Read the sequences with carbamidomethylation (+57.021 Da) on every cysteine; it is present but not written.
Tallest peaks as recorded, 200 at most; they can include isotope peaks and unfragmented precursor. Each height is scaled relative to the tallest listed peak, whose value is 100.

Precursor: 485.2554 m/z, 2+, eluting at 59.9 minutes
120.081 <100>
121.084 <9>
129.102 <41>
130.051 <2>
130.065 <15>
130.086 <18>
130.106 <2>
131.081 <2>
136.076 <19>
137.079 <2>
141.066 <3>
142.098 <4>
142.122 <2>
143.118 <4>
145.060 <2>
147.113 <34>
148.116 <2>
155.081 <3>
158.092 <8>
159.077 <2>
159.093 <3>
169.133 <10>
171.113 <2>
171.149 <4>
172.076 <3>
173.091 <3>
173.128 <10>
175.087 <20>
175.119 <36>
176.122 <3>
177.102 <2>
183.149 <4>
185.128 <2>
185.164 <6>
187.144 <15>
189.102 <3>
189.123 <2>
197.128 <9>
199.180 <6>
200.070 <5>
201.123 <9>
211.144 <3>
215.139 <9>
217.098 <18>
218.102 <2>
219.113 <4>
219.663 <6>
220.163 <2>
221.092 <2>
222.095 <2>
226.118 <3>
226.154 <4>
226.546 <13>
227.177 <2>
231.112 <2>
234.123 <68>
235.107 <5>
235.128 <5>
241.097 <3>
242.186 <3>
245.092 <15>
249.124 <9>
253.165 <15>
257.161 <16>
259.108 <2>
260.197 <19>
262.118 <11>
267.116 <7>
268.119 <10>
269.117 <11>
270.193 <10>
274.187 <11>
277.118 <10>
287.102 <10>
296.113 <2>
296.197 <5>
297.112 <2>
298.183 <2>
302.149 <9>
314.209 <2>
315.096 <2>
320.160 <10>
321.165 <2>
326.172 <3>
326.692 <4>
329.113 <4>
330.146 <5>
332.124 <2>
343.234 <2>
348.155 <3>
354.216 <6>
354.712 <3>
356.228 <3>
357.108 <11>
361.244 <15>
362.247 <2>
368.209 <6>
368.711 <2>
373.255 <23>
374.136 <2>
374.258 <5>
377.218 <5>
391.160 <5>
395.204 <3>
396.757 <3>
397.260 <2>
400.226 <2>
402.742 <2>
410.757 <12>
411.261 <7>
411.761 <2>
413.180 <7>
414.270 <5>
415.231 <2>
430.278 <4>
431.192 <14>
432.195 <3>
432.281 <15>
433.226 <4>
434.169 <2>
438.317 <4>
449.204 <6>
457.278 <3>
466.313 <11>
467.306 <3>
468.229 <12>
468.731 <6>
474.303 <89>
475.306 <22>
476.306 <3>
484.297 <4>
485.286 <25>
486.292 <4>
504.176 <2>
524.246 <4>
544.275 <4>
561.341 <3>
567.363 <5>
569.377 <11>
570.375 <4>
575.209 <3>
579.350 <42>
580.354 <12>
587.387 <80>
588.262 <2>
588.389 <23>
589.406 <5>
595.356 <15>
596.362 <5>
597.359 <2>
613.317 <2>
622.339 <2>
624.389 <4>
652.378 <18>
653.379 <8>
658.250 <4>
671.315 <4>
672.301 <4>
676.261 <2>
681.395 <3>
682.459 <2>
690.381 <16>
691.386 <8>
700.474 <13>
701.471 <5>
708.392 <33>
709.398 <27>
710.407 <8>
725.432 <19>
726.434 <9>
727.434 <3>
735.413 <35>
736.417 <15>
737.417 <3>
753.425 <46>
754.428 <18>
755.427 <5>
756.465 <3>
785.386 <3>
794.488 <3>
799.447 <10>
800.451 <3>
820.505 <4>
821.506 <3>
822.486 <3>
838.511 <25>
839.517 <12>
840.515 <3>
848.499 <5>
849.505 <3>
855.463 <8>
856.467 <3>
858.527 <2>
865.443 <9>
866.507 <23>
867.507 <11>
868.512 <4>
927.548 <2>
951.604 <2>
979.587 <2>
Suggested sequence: NFEFATIK
ID confidence: 99%
Other possibilities: none close
Modified residues: none
Molecular formula: C46H68N10O13
Theoretical neutral mass: 968.4967 Da
Precursor error: -0.5 ppm
Matched intensity: 31%
Bonds covered: 7 of 7
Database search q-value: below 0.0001
Protein match: Membrane protease subunit, stomatin/prohibitin (Ferpe_0943, H9UC10)
Protein positions: 102-109
Neutral mass: 968.496 Da
Cleavage: one end was not made by the enzyme
Fragment assignments:
- imm(F), 120.081
- imm(F) 13C, 121.084
- y1-H2O, 129.102
- y1-NH3, 130.086
- y1, 147.113
- y1 13C, 148.116
- a2, 234.123
- a2 13C, 235.128
- y2-H2O, 242.186
- b2-NH3, 245.092
- y2, 260.197
- b2, 262.118
- int(FAT-H2O), 302.149
- int(FAT), 320.160
- int(FAT) 13C, 321.165
- int(EFA-H2O), 330.146
- y3-H2O, 343.234
- int(EFA), 348.155
- y3, 361.244
- y3 13C, 362.247
- b3-NH3, 374.136
- b3, 391.160
- y4-H2O, 414.270
- y4, 432.281
- int(EFAT), 449.204
- y5-H2O, 561.341
- y5, 579.350
- y5 13C, 580.354
- y6-H2O, 690.381
- y6-H2O 13C, 691.386
- y6, 708.392
- y6 13C, 709.398
- y6 13C2, 710.407
- y7, 855.463
- y7 13C, 856.467

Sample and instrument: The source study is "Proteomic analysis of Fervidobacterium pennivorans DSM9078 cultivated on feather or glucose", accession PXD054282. Organism of origin: Fervidobacterium pennivorans DSM 9078. Experimental condition: strain: DSM 9078; genome: CP003260. Protein digestion was performed with trypsin. MS instrument: Orbitrap Exploris 480.